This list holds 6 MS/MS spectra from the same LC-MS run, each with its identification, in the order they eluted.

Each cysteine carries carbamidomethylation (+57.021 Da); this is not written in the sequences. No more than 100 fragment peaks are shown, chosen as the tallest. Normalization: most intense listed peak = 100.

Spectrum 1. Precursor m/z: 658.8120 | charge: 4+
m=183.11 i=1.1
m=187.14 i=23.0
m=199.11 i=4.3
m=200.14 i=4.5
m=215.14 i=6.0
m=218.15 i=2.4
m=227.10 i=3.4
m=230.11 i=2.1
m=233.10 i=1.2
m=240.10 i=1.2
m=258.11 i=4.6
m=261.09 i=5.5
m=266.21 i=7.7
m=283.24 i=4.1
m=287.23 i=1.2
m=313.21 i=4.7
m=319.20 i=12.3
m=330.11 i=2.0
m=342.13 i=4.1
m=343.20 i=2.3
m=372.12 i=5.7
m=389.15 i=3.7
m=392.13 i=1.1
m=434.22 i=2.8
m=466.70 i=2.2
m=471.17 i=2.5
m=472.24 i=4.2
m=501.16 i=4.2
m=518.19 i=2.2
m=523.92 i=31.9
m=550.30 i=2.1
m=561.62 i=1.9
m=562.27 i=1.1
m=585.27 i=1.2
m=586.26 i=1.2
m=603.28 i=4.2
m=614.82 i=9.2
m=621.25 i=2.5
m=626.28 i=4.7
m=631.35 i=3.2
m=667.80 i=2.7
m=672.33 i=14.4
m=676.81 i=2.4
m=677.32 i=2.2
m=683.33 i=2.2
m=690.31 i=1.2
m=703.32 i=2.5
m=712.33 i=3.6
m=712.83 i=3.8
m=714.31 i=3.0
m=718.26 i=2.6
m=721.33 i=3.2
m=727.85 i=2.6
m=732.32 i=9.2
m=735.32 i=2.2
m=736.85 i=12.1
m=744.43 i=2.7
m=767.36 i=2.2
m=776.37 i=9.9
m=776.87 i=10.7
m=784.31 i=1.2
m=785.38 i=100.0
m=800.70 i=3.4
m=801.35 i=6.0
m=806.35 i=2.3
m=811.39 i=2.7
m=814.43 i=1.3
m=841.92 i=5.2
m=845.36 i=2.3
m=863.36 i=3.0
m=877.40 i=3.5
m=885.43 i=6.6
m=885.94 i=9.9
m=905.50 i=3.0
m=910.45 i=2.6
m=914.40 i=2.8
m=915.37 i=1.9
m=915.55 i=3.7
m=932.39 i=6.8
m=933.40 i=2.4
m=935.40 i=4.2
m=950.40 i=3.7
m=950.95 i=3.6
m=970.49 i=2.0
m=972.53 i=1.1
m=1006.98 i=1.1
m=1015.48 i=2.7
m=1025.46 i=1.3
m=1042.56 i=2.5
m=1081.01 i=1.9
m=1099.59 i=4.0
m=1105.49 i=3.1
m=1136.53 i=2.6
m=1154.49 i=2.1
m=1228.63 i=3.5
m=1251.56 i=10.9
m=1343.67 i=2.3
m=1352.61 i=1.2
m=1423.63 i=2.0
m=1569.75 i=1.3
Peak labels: 218.15 (y2), 319.20 (y3), 434.22 (y4), 905.50 (y8), 1042.56 (y9), 1099.59 (y10), 550.30 (y10++), 1228.63 (y11), 614.82 (y11++), 1343.67 (y12), 672.33 (y12++), 736.85 (y13++), 1569.75 (y14), 785.38 (y14++), 523.92 (y14+++), 841.92 (y15++), 561.62 (y15+++), 885.43 (y16++), 950.95 (y17++), 1015.48 (y18++), 677.32 (y18+++), 1081.01 (y19++), 215.14 (b2), 343.20 (b3), 472.24 (b4), 603.28 (b5), 732.32 (b6), 863.36 (b7), 950.40 (b8), 200.14 (y2-H2O), 727.85 (y13-H2O++), 776.37 (y14-H2O++), 776.87 (y14-NH3++), 1006.98 (y18-NH3++), 1136.53 (y20-H2O++), 585.27 (b5-H2O), 586.26 (b5-NH3), 714.31 (b6-H2O), 845.36 (b7-H2O), 932.39 (b8-H2O), 187.14 (a2), 199.11 (internal-PE-CO), 227.10 (internal-PE), 230.11 (internal-QE-CO), 233.10 (internal-EM-CO), 240.10 (internal-QE-H2O), 258.11 (internal-QE), 261.09 (internal-EM), 342.13 (internal-PED), 389.15 (internal-QEM), 392.13 (internal-MEM), 471.17 (internal-PEDE), 518.19 (internal-QEME), 885.94 (y16++ M+1)
Candidates, best first:
* TLQEMEMSLPEDEGHTRTLDTAK (confidence 0.99)
Chemical formula: C108H178N30O42S2 | Taxon: Homo sapiens

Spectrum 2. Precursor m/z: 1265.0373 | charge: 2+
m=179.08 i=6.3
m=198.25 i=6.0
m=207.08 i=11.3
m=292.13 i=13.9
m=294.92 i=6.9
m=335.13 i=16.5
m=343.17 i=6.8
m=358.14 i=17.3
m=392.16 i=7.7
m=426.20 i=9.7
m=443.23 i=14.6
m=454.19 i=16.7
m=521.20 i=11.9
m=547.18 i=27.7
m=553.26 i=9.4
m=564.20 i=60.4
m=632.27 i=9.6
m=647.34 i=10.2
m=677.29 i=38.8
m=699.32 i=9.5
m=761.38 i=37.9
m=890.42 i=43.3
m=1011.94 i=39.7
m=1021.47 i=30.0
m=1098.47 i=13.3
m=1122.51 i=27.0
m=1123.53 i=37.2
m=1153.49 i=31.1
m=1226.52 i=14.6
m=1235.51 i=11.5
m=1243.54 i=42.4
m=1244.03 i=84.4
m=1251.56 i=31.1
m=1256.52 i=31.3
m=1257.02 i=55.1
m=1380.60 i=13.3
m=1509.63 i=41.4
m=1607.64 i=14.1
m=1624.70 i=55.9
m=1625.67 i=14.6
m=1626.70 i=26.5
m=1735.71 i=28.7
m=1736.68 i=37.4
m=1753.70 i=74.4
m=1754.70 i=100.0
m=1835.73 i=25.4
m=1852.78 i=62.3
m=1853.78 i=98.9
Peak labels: 647.34 (y5), 761.38 (y6), 890.42 (y7), 1021.47 (y8), 1122.51 (y9), 1251.56 (y10), 1380.60 (y11), 1509.63 (y12), 1753.70 (y14), 1852.78 (y15), 1011.94 (y17++), 207.08 (b1), 335.13 (b2), 392.16 (b3), 564.20 (b5), 677.29 (b6), 1607.64 (y13-NH3), 1735.71 (y14-H2O), 1736.68 (y14-NH3), 1835.73 (y15-NH3), 1153.49 (y20-NH3++), 547.18 (b5-NH3), 179.08 (a1), 1256.52 (parent-NH3++), 358.14 (internal-ENN), 1257.02 (parent-NH3++ M+1), 1754.70 (y14 M+1), 1853.78 (y15 M+1)
Candidates, best first:
* (carb)-YQGDGIVEDEEETMENNEEKK (confidence 0.99)
Chemical formula: C102H157N27O46S | Taxon: Homo sapiens

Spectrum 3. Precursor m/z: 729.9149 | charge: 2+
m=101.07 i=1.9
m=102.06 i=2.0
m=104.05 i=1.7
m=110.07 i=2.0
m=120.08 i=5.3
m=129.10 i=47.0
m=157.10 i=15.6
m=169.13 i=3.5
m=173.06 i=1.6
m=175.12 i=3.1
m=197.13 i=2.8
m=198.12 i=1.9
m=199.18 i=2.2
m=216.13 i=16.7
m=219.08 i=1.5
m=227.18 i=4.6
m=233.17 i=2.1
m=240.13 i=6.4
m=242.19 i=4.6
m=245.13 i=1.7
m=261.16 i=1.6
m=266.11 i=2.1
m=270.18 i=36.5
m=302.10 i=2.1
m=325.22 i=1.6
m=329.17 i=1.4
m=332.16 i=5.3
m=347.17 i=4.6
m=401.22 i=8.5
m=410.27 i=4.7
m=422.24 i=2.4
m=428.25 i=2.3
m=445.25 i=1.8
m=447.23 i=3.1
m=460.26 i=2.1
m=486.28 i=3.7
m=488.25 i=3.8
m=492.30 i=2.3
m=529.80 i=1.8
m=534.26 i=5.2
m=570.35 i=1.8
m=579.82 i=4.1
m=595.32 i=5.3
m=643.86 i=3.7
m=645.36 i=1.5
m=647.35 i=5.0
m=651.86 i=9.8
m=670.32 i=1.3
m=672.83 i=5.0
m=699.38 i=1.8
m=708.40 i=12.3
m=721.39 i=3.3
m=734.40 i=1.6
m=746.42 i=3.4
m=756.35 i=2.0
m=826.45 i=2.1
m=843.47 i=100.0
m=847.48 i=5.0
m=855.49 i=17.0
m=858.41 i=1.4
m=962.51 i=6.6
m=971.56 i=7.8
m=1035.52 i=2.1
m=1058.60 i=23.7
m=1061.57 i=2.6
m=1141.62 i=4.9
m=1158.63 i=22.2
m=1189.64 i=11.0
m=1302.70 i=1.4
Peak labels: 175.12 (y1), 447.23 (y5), 534.26 (y6), 647.35 (y7), 746.42 (y8), 843.47 (y9), 422.24 (y9++), 971.56 (y10), 486.28 (y10++), 1058.60 (y11), 529.80 (y11++), 1189.64 (y12), 595.32 (y12++), 651.86 (y13++), 157.10 (b1), 270.18 (b2), 401.22 (b3), 488.25 (b4), 826.45 (y9-NH3), 129.10 (a1), 242.19 (a2), 460.26 (a4), 721.39 (parent-NH3++), 169.13 (internal-PV-CO), 197.13 (internal-PV), 198.12 (internal-SK-H2O), 216.13 (internal-SK), 219.08 (internal-MS), 245.13 (internal-LM), 325.22 (internal-KPV), 329.17 (internal-MSK-H2O), 332.16 (internal-LMS), 347.17 (internal-MSK), 104.05 (imm(M))
Candidates, best first:
* (carb)-ILMSKPVLSGGTGR (confidence 0.90)
Chemical formula: C62H111N19O19S | Taxon: Homo sapiens

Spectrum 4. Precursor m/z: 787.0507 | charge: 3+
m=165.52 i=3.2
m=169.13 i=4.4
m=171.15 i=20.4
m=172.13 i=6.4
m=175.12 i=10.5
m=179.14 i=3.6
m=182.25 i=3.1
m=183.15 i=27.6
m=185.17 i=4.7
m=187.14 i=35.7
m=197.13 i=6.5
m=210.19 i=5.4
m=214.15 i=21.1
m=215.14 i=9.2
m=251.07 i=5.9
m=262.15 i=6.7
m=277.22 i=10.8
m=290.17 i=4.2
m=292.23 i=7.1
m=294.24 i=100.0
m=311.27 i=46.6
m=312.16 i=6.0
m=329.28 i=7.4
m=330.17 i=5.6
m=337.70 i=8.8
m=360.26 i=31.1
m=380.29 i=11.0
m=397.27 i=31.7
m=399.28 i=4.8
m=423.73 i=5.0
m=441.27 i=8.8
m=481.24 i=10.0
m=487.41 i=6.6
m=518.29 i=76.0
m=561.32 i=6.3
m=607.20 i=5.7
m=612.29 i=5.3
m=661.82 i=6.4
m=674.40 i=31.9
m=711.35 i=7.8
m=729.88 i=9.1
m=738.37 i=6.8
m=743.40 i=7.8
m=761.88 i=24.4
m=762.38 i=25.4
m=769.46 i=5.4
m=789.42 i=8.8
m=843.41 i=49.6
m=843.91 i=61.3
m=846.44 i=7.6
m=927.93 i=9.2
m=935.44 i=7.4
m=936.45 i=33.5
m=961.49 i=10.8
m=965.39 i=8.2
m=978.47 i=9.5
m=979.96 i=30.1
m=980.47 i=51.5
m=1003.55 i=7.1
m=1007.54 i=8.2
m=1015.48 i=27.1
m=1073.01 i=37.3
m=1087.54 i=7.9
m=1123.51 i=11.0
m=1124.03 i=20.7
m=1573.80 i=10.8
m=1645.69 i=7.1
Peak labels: 175.12 (y1), 674.40 (y5), 337.70 (y5++), 789.42 (y6), 846.44 (y7), 423.73 (y7++), 481.24 (y8++), 661.82 (y11++), 711.35 (y12++), 761.88 (y13++), 843.41 (y14++), 936.45 (y15++), 979.96 (y16++), 1015.48 (y17++), 1123.51 (y19++), 215.14 (b2), 330.17 (b3), 927.93 (y15-NH3++), 197.13 (b2-H2O), 312.16 (b3-H2O), 187.14 (a2), 762.38 (y13++ M+1), 843.91 (y14++ M+1), 980.47 (y16++ M+1)
Candidates, best first:
* LTDASWYTVVFDDGDERTLR (confidence 0.90)
Chemical formula: C104H155N27O36 | Taxon: Homo sapiens

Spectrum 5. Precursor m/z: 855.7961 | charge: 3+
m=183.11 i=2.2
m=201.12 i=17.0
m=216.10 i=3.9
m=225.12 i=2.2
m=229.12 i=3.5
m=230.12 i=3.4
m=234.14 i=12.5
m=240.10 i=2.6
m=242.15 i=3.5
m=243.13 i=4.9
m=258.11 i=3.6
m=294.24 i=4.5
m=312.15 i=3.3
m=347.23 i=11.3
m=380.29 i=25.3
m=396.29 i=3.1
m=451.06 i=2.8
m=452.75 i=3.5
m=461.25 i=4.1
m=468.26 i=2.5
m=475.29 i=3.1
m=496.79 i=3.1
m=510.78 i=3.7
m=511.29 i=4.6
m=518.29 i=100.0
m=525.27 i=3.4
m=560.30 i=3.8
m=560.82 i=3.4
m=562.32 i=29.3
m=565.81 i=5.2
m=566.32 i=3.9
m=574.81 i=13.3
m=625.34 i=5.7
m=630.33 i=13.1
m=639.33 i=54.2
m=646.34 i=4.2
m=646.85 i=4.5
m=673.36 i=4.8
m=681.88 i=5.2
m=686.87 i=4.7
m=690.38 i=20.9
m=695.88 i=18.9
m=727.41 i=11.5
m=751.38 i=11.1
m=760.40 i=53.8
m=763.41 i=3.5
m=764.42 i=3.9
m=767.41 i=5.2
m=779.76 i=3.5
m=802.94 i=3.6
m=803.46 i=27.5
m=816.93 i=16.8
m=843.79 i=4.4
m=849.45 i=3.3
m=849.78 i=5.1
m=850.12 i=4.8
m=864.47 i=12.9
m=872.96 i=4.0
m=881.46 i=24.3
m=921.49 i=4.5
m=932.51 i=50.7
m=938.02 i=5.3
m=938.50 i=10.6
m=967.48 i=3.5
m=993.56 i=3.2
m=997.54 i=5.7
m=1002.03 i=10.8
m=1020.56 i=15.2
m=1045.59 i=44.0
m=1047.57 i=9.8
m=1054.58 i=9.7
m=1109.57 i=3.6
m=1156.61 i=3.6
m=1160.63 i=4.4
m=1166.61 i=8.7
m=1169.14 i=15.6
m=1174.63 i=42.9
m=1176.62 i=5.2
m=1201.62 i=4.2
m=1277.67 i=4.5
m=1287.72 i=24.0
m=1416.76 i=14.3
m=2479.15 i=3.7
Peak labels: 234.14 (y2), 347.23 (y3), 475.29 (y4), 562.32 (y5), 690.38 (y6), 803.46 (y7), 932.51 (y8), 1045.59 (y9), 1174.63 (y10), 1287.72 (y11), 1416.76 (y12), 997.54 (y17++), 229.12 (b2), 727.41 (b6), 864.47 (b7), 921.49 (b8), 461.25 (b8++), 1020.56 (b9), 510.78 (b9++), 574.81 (b10++), 1277.67 (b11), 639.33 (b11++), 695.88 (b12++), 760.40 (b13++), 816.93 (b14++), 881.46 (b15++), 938.02 (b16++), 1002.03 (b17++), 1109.57 (b19++), 673.36 (y6-NH3), 1156.61 (y10-H2O), 312.15 (b3-H2O), 565.81 (b10-H2O++), 630.33 (b11-H2O++), 686.87 (b12-H2O++), 751.38 (b13-H2O++), 872.96 (b15-NH3++), 201.12 (a2), 849.45 (parent-H2O+++), 849.78 (parent-NH3+++), 216.10 (internal-QS), 225.12 (internal-EL-H2O), 230.12 (internal-TQ), 242.15 (internal-QL), 243.13 (internal-EL), 258.11 (internal-QE)
Candidates, best first:
* EVTQLRHGVQELEIELQSQLSK with an M+1 precursor (confidence 0.90)
Chemical formula: C110H186N32O38 | Taxon: Homo sapiens

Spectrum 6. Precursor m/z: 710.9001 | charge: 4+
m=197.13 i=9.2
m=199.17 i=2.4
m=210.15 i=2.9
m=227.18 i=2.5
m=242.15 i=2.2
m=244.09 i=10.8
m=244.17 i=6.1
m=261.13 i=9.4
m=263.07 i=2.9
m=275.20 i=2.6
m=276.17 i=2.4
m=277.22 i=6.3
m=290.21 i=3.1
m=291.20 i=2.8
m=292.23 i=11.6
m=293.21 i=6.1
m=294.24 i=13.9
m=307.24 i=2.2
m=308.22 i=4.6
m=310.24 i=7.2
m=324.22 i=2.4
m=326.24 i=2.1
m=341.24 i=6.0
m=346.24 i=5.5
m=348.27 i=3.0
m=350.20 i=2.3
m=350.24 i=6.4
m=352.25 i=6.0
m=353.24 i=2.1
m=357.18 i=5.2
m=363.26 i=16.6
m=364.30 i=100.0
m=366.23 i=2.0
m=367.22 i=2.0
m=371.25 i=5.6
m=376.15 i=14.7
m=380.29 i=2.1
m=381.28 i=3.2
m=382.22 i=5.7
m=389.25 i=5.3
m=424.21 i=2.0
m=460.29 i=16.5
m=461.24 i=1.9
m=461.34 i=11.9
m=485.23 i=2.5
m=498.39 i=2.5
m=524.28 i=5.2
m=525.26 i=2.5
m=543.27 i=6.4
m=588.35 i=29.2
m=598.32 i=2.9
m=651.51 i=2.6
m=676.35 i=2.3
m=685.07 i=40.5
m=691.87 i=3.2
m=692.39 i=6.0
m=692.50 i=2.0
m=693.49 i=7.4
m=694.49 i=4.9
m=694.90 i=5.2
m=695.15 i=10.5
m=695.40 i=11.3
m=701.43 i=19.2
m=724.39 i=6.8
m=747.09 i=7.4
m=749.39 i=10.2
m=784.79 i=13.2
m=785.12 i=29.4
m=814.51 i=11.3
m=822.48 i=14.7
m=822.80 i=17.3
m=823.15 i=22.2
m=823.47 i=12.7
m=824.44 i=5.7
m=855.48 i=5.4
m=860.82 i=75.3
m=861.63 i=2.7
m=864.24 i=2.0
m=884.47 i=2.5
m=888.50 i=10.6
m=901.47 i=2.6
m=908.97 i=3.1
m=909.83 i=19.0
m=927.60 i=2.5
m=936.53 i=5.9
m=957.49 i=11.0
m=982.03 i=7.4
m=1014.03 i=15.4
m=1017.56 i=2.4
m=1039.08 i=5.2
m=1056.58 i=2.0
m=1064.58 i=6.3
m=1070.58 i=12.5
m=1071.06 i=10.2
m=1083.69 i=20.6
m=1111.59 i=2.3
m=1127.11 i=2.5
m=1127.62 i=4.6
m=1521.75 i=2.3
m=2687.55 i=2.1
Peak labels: 276.17 (y2), 389.25 (y3), 460.29 (y4), 588.35 (y5), 701.43 (y6), 814.51 (y7), 927.60 (y8), 1083.69 (y10), 685.07 (y18+++), 747.09 (y20+++), 784.79 (y21+++), 822.48 (y22+++), 860.82 (y23+++), 909.83 (y24+++), 261.13 (b2), 376.15 (b3), 957.49 (b17++), 1014.03 (b18++), 676.35 (b18+++), 1070.58 (b19++), 197.13 (b2-CH4SO), 724.39 (b7-CH4SO), 694.90 (parent-CH4SO++++), 695.15 (parent-CH4SO++++ M+1), 695.40 (parent-CH4SO++++ M+2), 785.12 (y21+++ M+1)
Candidates, best first:
* LM(ox)DLLADSREVIRNDGVLLLQALTR (confidence 0.99)
Chemical formula: C122H214N36O39S | Taxon: Homo sapiens

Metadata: Taxonomy: Homo sapiens. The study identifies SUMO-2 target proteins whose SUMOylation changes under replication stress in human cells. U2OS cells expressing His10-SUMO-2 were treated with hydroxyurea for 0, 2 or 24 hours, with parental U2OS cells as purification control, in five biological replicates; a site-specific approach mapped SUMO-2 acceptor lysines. Sample conditions: strain: U2OS; treatment: untreated; time: 0 h; extract: His10-SUMO-2 conjugate purification (denaturing). The proteins underwent trypsin digestion. Method used for fragmentation: HCD.